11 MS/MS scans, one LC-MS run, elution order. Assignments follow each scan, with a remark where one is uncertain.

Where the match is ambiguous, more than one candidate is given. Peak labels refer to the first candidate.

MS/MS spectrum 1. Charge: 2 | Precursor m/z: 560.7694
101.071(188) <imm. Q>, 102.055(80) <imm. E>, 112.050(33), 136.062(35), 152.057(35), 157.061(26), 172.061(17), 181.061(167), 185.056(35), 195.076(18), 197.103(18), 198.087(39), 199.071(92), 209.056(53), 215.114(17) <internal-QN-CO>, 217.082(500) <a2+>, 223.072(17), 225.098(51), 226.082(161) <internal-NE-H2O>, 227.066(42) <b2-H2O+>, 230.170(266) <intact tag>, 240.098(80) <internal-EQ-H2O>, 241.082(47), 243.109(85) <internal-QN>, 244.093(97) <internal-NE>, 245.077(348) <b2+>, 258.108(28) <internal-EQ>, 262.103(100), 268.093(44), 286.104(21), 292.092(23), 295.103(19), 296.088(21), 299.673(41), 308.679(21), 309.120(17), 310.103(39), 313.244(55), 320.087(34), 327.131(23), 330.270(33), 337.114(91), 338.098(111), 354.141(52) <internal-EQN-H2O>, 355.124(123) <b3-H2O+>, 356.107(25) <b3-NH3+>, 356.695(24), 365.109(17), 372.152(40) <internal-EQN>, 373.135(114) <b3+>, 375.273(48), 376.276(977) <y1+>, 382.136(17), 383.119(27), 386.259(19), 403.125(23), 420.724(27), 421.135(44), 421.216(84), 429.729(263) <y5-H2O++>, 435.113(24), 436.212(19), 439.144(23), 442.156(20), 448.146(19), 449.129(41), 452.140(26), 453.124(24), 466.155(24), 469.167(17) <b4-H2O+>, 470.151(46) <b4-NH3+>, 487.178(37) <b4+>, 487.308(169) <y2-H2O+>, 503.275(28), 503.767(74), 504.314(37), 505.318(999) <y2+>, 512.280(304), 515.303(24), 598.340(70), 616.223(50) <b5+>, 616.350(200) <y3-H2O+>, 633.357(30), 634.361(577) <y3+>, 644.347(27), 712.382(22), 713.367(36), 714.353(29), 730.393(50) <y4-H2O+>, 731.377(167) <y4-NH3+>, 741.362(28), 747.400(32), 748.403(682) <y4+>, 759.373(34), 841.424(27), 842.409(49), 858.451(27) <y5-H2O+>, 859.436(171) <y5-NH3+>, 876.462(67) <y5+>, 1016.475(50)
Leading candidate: DEQNEEK(tmt) (0.98)
Elemental formula: C42[13C]4H74N11[15N]O20
Theoretical neutral mass: 1119.5247 Da
Explained intensity: 70%
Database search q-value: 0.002
Order taken from the database: D1-E2

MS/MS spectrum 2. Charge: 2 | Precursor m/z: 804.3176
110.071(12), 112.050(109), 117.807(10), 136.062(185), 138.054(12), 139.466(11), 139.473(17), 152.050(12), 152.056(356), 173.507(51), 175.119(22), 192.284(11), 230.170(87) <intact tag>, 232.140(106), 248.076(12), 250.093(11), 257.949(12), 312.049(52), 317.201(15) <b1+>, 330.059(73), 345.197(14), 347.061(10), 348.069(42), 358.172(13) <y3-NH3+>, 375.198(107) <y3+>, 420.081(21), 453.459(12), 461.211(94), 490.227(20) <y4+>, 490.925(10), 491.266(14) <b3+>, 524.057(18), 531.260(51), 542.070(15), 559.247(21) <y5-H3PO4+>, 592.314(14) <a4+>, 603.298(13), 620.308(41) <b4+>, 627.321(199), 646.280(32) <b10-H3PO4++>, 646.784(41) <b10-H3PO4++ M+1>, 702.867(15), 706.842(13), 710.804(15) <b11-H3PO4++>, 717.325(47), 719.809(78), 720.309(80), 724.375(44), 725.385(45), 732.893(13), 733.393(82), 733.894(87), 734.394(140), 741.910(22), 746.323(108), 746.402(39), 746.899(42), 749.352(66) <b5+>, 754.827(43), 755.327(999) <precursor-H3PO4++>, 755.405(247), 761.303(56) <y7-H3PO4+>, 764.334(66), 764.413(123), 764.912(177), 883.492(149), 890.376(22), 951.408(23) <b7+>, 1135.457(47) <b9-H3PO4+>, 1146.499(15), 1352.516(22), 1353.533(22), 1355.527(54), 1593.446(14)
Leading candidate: (tmt)-SSSEESDS(ph)DREA (0.95)
Elemental formula: C55[13C]4H96N16[15N]O33P
Theoretical neutral mass: 1606.6199 Da
Explained intensity: 32%
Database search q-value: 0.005
Protein: Treacle protein (TCOF1, Q13428)
Position in protein: 477-488
Order taken from the database: S6-D7, R10-A12

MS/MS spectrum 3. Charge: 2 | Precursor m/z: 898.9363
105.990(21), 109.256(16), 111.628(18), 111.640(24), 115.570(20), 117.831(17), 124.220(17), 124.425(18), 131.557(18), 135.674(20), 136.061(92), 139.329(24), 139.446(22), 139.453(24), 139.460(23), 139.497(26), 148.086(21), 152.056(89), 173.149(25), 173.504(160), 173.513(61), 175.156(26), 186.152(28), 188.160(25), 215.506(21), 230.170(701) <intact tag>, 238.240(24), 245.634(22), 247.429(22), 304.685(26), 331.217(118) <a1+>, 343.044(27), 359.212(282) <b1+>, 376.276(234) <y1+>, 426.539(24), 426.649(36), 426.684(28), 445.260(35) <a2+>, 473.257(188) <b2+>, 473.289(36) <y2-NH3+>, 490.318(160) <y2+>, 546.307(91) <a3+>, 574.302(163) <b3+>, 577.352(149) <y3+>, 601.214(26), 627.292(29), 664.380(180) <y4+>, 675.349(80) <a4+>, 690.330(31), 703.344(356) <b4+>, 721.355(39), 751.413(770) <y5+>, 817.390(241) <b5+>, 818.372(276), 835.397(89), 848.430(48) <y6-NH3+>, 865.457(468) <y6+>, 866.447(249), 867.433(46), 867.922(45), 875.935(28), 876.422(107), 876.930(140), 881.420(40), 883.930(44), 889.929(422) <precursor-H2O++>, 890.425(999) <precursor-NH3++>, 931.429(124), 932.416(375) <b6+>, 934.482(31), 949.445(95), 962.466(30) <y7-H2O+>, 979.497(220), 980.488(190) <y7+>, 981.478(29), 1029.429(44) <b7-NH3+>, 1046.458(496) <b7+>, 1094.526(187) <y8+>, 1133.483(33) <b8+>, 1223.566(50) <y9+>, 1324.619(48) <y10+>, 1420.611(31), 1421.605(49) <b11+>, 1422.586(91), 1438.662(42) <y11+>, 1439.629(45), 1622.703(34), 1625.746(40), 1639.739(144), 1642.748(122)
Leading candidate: (tmt)-ENTENN(deam)NSSSNK(tmt) (0.40) or (tmt)-ENTENNN(deam)SSSNK(tmt) (0.30) or (tmt)-ENTEN(deam)NNSSSNK(tmt) (0.30)
Too few site-determining ions to place the modification firmly.
Protein: Homeobox protein SIX1 (SIX1, Q15475)
Position in protein: 188-199

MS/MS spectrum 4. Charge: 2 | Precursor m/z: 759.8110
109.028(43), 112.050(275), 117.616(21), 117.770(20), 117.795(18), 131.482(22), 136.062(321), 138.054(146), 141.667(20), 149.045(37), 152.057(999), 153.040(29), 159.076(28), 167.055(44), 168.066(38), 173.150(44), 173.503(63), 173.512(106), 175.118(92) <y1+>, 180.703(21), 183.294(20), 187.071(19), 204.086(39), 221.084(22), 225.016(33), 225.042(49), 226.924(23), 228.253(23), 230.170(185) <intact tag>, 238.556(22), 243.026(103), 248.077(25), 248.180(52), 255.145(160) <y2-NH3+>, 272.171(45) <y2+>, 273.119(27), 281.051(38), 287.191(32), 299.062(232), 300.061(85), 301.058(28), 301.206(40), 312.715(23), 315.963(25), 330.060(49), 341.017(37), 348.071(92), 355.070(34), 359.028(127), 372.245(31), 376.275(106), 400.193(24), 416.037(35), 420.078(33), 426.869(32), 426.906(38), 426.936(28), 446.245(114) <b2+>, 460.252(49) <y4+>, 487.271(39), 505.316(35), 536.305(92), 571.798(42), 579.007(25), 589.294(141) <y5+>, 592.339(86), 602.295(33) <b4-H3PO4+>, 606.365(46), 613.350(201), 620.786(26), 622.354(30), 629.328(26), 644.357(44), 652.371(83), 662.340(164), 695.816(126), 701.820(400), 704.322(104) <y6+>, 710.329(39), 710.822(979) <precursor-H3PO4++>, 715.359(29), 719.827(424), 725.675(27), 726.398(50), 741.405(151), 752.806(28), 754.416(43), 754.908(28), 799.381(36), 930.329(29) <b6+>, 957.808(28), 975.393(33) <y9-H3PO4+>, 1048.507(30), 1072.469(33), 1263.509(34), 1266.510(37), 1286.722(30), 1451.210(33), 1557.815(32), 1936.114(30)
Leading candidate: (tmt)-TDS(ph)SDDETSPR (0.45) or (tmt)-TDSS(ph)DDETSPR (0.40)
Too few site-determining ions to place the modification firmly.
Protein: Adenosylhomocysteinase 3 (AHCYL2, Q96HN2)
Position in protein: 163-173

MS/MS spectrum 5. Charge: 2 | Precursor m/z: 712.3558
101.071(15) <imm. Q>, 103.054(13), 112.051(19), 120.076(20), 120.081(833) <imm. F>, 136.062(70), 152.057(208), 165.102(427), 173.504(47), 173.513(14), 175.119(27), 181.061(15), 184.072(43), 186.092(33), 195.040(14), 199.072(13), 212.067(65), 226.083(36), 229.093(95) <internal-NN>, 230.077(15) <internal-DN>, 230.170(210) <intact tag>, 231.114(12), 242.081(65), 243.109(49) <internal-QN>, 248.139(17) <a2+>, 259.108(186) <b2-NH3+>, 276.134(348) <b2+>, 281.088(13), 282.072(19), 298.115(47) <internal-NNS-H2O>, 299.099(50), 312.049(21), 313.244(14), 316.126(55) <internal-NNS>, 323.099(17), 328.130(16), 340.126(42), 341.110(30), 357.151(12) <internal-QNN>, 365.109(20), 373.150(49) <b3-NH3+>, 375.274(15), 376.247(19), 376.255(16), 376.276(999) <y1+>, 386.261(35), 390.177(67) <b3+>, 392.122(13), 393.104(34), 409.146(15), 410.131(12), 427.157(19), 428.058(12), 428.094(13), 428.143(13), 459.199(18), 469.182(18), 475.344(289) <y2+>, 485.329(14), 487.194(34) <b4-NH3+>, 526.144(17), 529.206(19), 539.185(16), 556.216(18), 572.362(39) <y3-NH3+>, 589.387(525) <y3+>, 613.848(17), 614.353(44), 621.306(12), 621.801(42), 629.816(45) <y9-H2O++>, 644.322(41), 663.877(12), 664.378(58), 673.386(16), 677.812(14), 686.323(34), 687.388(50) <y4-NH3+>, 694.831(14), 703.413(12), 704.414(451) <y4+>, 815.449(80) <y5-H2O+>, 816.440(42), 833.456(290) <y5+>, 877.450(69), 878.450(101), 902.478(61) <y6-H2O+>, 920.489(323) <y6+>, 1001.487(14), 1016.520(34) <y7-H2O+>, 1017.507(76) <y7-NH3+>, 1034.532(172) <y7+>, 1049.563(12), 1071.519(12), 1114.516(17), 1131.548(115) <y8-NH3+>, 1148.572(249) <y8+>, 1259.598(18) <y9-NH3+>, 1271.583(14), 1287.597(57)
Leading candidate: FQNNSEDNVK(tmt) (0.99)
Elemental formula: C57[13C]4H95N16[15N]O22
Theoretical neutral mass: 1422.6942 Da
Explained intensity: 71%
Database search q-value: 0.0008
Protein: GRIP and coiled-coil domain-containing protein 2 (GCC2, Q8IWJ2)
Position in protein: 172-181
Order taken from the database: F1-Q2

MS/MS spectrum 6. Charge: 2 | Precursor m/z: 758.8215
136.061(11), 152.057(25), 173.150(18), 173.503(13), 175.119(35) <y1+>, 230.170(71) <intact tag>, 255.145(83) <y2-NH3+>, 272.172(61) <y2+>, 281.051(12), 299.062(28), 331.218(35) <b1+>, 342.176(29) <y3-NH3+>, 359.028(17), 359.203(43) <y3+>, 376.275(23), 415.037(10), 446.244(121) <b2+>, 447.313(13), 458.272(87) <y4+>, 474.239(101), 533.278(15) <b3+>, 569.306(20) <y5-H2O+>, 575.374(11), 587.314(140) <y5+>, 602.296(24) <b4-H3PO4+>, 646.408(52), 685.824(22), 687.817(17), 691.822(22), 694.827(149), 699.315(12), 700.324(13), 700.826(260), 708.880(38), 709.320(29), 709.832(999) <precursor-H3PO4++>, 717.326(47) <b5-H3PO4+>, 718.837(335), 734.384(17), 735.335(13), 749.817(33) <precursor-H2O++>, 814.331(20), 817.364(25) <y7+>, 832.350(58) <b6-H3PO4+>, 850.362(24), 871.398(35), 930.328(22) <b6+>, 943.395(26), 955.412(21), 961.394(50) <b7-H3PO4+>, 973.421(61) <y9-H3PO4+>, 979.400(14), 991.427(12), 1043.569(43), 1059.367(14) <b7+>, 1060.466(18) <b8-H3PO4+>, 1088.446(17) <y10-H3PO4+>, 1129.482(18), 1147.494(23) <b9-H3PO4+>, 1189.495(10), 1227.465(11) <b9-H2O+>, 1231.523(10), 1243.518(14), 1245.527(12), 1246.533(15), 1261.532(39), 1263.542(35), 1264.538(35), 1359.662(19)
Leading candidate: (tmt)-TDSS(ph)DDEVSPR (0.98)
Elemental formula: C54[13C]4H95N15[15N]O29P
Theoretical neutral mass: 1515.6293 Da
Explained intensity: 56%
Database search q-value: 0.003
Protein: S-adenosylhomocysteine hydrolase-like protein 1 (AHCYL1, O43865)
Position in protein: 82-92
Order taken from the database: none

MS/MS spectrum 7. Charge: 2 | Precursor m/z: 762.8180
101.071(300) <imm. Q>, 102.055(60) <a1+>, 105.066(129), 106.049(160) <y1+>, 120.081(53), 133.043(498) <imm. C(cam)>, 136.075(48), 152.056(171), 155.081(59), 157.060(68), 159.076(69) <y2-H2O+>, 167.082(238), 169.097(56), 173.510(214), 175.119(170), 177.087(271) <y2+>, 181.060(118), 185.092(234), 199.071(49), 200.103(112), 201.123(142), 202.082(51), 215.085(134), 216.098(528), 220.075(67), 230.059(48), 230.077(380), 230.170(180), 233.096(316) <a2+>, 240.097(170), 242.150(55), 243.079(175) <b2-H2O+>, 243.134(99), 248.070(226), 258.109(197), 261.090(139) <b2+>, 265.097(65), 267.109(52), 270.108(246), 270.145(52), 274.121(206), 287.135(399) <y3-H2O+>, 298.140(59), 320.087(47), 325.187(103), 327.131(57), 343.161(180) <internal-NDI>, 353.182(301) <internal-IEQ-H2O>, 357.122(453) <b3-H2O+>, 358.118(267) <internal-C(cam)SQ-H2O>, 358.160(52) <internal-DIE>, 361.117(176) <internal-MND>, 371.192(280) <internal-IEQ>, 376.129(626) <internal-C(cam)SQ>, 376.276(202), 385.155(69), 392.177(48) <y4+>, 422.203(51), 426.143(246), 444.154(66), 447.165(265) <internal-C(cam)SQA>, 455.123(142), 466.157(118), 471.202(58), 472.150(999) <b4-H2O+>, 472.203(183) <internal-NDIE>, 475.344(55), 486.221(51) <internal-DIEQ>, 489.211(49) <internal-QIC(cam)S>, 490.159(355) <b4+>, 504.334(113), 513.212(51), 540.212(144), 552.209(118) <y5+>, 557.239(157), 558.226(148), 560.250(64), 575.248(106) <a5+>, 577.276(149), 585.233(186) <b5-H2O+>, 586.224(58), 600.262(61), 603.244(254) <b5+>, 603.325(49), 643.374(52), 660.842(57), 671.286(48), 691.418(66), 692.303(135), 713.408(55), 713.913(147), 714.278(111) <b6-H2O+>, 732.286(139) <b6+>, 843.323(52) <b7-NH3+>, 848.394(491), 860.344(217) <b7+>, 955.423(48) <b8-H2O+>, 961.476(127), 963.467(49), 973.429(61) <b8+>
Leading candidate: EMNDIEQIC(cam)SQAS (0.99)
Elemental formula: C59H97N17O26S2
Theoretical neutral mass: 1523.6232 Da
Explained intensity: 50%
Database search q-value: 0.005
Protein: Xaa-Pro aminopeptidase 3 (XPNPEP3, Q9NQH7)
Position in protein: 495-507
Order taken from the database: E1-M2, N3-D4, S10-Q11

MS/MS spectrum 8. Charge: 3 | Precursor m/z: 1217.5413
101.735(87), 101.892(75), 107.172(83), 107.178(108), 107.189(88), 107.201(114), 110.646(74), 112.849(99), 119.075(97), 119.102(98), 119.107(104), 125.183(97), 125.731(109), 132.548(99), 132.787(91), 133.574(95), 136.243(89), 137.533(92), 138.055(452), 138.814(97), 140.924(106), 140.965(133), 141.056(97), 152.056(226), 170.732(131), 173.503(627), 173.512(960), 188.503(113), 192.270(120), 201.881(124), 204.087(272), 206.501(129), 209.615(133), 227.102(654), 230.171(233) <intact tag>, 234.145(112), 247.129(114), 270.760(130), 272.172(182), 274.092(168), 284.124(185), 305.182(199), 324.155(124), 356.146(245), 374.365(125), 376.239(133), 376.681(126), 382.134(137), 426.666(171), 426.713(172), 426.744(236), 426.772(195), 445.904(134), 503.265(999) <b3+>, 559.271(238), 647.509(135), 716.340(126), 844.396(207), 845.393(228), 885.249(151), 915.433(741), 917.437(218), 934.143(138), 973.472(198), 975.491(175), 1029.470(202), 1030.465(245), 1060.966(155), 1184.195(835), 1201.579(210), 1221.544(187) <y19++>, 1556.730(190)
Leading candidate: (tmt)-GTDTESSGEDK(tmt)DSDSMEDTGHYSINDENR isolated at M+1 (0.60)

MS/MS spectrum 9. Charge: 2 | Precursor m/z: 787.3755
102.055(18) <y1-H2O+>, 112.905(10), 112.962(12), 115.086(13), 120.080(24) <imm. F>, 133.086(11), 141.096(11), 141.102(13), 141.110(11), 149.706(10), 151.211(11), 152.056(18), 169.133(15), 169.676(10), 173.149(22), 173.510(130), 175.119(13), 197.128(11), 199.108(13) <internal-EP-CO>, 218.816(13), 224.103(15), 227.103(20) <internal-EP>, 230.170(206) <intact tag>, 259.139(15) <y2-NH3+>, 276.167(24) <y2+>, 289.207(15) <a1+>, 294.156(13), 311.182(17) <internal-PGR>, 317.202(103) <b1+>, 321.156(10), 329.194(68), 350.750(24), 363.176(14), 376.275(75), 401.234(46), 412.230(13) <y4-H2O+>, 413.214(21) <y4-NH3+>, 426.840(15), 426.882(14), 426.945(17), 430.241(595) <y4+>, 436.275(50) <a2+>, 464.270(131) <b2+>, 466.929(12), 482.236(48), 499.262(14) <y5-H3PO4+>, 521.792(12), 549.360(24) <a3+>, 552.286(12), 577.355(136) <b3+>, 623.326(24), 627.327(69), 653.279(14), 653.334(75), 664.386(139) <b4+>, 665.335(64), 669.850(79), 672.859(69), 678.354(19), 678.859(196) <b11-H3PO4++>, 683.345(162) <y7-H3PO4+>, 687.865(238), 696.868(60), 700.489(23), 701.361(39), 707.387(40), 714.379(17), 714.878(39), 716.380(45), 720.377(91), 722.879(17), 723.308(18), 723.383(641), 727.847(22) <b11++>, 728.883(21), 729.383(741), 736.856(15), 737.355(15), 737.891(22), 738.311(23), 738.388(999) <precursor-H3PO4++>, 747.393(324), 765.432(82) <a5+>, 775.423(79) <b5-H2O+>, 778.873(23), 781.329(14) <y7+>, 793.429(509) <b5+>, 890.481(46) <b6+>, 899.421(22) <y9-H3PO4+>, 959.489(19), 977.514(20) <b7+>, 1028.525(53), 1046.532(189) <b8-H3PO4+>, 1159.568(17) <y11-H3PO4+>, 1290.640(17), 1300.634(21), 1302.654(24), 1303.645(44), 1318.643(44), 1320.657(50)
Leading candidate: (tmt)-SFLSEPSS(ph)PGRT (0.99)
Elemental formula: C62[13C]4H106N16[15N]O25P
Theoretical neutral mass: 1572.7388 Da
Explained intensity: 50%
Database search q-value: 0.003
Protein: Protein virilizer homolog (VIRMA, Q69YN4)
Position in protein: 1572-1583
Order taken from the database: P9-G10

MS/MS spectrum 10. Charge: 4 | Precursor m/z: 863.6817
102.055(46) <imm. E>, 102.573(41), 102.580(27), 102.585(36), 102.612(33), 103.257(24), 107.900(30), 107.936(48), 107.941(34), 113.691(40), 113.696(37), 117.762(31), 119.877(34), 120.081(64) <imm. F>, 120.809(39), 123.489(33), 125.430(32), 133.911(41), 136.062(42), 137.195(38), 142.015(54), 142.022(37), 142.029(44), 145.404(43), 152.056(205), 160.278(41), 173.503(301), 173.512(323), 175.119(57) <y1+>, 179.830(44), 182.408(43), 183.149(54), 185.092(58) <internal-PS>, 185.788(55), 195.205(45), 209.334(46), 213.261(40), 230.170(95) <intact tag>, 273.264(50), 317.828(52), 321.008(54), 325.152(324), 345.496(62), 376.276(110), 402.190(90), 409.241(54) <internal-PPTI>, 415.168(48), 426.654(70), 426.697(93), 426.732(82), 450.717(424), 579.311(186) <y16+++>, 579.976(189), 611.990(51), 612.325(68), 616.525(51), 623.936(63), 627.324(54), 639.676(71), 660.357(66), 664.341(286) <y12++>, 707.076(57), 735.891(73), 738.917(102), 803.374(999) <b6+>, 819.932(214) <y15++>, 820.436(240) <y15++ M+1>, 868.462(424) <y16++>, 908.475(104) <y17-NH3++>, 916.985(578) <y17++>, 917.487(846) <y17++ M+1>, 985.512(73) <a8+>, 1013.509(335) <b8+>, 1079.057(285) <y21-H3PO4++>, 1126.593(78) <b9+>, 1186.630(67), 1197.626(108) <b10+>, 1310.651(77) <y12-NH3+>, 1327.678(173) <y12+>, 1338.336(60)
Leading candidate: (tmt)-AGSNEDPILAPSGT(ph)PPPTIPPDETFGGRVPR (0.45) or (tmt)-AGSNEDPILAPS(ph)GTPPPTIPPDETFGGRVPR (0.45)
Too few site-determining ions to place the modification firmly.
Protein: Proline-, glutamic acid- and leucine-rich protein 1 (PELP1, Q8IZL8)
Position in protein: 732-762

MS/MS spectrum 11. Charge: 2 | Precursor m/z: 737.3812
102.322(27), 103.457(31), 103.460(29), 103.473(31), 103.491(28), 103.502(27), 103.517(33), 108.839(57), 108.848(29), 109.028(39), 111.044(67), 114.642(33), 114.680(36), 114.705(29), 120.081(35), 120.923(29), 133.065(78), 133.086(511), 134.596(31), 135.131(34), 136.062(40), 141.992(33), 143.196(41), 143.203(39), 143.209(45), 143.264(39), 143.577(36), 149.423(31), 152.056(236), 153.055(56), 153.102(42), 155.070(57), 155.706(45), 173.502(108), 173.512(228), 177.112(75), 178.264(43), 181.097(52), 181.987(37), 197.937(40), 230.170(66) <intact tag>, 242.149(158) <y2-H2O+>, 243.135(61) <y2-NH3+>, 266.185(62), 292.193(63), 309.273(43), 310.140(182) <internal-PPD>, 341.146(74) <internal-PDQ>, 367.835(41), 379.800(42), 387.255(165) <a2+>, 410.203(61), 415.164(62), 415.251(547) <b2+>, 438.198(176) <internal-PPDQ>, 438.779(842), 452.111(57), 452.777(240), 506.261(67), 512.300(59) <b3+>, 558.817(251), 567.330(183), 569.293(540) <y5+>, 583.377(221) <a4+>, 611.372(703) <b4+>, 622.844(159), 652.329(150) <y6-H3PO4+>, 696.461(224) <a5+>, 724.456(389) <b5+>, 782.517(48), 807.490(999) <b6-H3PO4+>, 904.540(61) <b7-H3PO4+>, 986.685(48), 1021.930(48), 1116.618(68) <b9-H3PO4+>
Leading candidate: (tmt)-GQPVLT(ph)PPDQL (0.99)
Elemental formula: C60[13C]4H106N14[15N]O22P
Theoretical neutral mass: 1472.7479 Da
Explained intensity: 50%
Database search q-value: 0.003
Protein: Protein kinase C alpha type (PRKCA, P17252)
Position in protein: 633-643
Order taken from the database: G1-Q2, P7-L11

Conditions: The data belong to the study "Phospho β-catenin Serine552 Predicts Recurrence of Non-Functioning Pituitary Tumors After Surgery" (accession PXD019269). In terms of species, the sample is from Homo sapiens. SDS lysis of frozen tumour tissue, pooling per subgroup, trypsin digestion, TMT 4-plex labelling, basic pH RP fractionation into 12 fractions, TiO2 phosphopeptide enrichment; nanoLC-MS/MS on Orbitrap Fusion/Velos, HCD, data-dependent. Sample conditions: material: pituitary tumour tissue; clinical group: non-functioning pituitary tumour; extract: TiO2 phosphopeptide enrichment; tmt channels: non-invasive/non-recurrent (126), invasive (127, 129), recurrent (130); fraction: bRPLC fraction 6. Enzyme used for proteolysis: trypsin. Which fragmentation method? HCD.